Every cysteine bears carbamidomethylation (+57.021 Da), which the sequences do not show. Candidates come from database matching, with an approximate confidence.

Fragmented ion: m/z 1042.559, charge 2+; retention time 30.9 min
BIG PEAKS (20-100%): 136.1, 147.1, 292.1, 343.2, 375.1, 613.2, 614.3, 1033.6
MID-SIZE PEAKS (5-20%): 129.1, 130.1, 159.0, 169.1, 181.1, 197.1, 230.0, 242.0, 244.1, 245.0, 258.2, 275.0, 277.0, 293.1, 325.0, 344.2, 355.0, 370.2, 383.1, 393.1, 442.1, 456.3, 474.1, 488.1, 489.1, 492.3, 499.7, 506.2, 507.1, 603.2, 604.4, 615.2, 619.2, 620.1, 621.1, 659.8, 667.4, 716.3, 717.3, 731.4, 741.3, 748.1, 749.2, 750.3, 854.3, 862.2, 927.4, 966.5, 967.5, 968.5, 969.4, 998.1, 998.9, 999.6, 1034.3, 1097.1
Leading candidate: YQTVEQLQQSYLFIPVK 0.99
Modified residues: none
Formula: C98H150N22O28
Monoisotopic mass: 2083.0990 Da
Intensity explained: 38%
Cleavages seen: 10 of 16
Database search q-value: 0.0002
Observed mass: 2083.103 Da
Order not fixed by the main ion series: Y1-Q2, E5-Q6, S10-Y11, L12-F13, P15-V16
Peaks accounted for: 343.2 y3, 1033.6 prec-H2O++, 375.1 b3-H2O, 147.1 y1, 292.1 b2, 456.3 y4, 129.1 y1-H2O, 603.2 b5-H2O or y5, 393.1 b3, 716.3 y6, 749.2 b6, 966.5 y8, 275.0 b2-NH3, 474.1 b4-H2O, 862.2 b7, 492.3 b4, 731.4 b6-H2O

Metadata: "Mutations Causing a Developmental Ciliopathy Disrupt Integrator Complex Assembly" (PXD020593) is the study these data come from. The study covers Drosophila melanogaster and Homo sapiens. The study identifies INTS13 germline variants in families with an oral-facial-digital ciliopathy and tests how they affect Integrator complex assembly. These runs are affinity pull-downs from nuclear extracts of S2 cells expressing tagged wild-type INTS13, the two patient-derived INTS13 variants, or INTS15, compared with control pull-downs, to identify co-purifying Integrator subunits. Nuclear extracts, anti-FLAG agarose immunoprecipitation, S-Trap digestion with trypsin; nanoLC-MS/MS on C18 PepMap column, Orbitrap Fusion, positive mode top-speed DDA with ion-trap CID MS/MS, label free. Sample conditions: strain: S2. Cleavage enzyme: trypsin. Spectra from Orbitrap Fusion. Low-resolution MS/MS; allow 0.5 m/z on fragment masses.